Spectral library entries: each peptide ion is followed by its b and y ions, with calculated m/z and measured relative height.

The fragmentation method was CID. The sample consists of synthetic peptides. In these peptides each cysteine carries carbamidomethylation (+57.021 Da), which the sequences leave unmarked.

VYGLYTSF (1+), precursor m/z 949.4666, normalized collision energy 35
320.160|10 b3;
433.245|30 b4;
517.229|39 y4;
596.308|100 b5;
630.313|6 y5;
687.335|36 y6;
697.356|60 b6;
784.388|77 b7;
850.398|7 y7

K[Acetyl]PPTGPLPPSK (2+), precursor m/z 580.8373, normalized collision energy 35
234.145|1 y2;
268.166|16 b2;
331.198|6 y3;
365.218|3 b3;
415.742|3 b8 2+;
428.250|53 y4;
447.258|36 y9 2+;
464.269|1 b9 2+;
466.266|9 b4;
495.785|54 y10 2+;
507.785|2 b10 2+;
523.287|6 b5;
541.334|2 y5;
620.340|1 b6;
638.387|7 y6;
695.409|17 y7;
733.424|53 b7;
796.456|6 y8;
830.477|5 b8;
893.509|100 y9;
927.530|1 b9;
990.562|16 y10;
1014.562|4 b10

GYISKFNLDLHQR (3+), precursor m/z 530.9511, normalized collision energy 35
175.119|3 y1;
221.092|17 b2;
277.164|23 y4 2+;
303.178|10 y2;
334.176|6 b3;
391.219|3 y6 2+;
421.208|3 b4;
440.236|18 y3;
448.241|4 y7 2+;
519.766|7 b9 2+;
521.775|17 y8 2+;
553.320|12 y4;
576.308|1 b10 2+;
585.823|13 y9 2+;
629.339|52 y10 2+;
644.838|5 b11 2+;
668.347|13 y5;
685.881|100 y11 2+;
696.372|1 b6;
708.867|3 b12 2+;
781.432|3 y6;
810.414|3 b7;
895.474|3 y7;
1038.526|11 b9;
1042.543|3 y8;
1151.609|2 b10

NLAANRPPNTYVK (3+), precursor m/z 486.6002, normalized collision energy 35
228.134|10 b2;
299.171|5 b3;
370.208|1 b4;
474.754|3 b9 2+;
544.796|9 y9 2+;
580.315|32 y10 2+;
615.833|100 y11 2+;
672.375|1 y12 2+;
721.388|2 y6

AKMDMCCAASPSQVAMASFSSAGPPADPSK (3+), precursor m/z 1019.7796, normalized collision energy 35
331.180|10 b3;
446.207|8 b4;
484.676|1 b8 2+;
517.262|1 y5;
614.314|6 y6;
711.367|100 y7;
719.783|1 b13 2+;
725.338|1 y15 2+;
737.278|2 b6;
760.856|2 y16 2+;
768.389|83 y8;
769.317|30 b14 2+;
804.836|2 b15 2+;
839.426|26 y9;
870.356|3 b16 2+;
874.420|2 y18 2+;
897.309|4 b7;
905.874|11 b17 2+;
917.936|3 y19 2+;
926.458|24 y10;
949.390|9 b18 2+;
966.462|10 y20 2+;
968.346|9 b8;
1009.978|3 y21 2+;
1013.490|1 y11;
1039.383|8 b9;
1045.497|2 y22 2+;
1066.441|12 b20 2+;
1081.015|1 y23 2+;
1109.957|11 b21 2+;
1126.415|11 b10;
1145.475|35 b22 2+;
1160.558|16 y12;
1161.031|7 y24 2+;
1173.986|97 b23 2+;
1222.512|3 b24 2+;
1223.468|2 b11;
1247.590|14 y13;
1271.039|1 b25 2+;
1306.566|21 y26 2+;
1310.500|2 b12;
1318.627|7 y14;
1364.079|40 y27 2+;
1429.600|1 y28 2+;
1449.668|4 y15;
1456.113|2 b29 2+;
1520.705|3 y16;
1537.627|2 b14;
1608.664|2 b15;
1739.704|1 b16

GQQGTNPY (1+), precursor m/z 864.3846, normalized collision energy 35
279.134|8 y2;
314.146|1 b3;
371.167|2 b4;
393.177|21 y3;
472.215|9 b5;
494.225|4 y4;
551.246|99 y5;
586.258|100 b6;
679.305|96 y6;
683.311|18 b7

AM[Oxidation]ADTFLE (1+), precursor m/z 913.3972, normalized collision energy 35
405.144|10 b4;
506.192|10 b5;
509.261|3 y4;
624.288|2 y5;
653.260|53 b6;
695.325|11 y6;
766.344|100 b7